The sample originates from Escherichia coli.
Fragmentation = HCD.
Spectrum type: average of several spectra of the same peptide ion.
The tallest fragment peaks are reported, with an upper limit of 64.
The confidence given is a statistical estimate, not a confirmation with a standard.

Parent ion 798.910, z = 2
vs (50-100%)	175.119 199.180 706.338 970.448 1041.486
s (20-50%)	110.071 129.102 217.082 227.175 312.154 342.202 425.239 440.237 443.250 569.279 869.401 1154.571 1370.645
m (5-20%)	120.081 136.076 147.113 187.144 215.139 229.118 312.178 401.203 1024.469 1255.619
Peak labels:
m/z 175.119: y1 +R
m/z 312.178: y2 +H
m/z 440.237: y3 +Q
m/z 569.279: y4 +E
m/z 706.338: y5 +H
m/z 869.401: y6 +Y
m/z 970.448: y7 +T
m/z 1041.486: y8 +A
m/z 1154.571: y9 +L
m/z 1255.619: y10 +T
m/z 1370.645: y11 +D
m/z 227.175: b2 +IL
m/z 342.202: b3 +D
m/z 443.250: b4 +T
m/z 1024.469: y8-NH3
m/z 425.239: b4-H2O
m/z 199.180: a2
m/z 187.144: internal TL-CO
m/z 215.139: internal TL
m/z 217.082: internal DT
m/z 229.118: internal LD
m/z 401.203: internal DTLA
m/z 110.071: imm H
m/z 136.076: imm Y
Candidate peptides:
1. ILDTLATYHEQHR (99%)
PTMs: none
Explained intensity: 90%
From protein: Selenocysteine-specific elongation factor (selB, P14081)
Position in protein: 423-435
Order not fixed by the main ion series: none